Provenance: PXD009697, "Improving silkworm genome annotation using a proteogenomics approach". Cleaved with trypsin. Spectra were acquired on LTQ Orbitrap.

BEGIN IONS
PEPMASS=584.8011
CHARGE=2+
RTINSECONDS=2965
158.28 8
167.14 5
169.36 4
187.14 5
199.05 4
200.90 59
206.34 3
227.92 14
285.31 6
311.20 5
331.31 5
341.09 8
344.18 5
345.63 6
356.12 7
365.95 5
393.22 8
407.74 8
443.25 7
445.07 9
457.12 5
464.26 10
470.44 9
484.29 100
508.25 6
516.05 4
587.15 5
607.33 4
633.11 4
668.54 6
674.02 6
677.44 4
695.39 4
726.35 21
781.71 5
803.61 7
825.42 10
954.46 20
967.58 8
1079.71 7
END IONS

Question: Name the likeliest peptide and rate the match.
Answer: TLQ[Deamidated]VFADAFR
Estimated confidence: very high, 99%

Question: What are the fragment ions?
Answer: y3 = 393.22, y4 = 508.25, y6 = 726.35, y7 = 825.42, y8 = 954.46, b3 = 344.18, b4 = 443.25, a2 = 187.14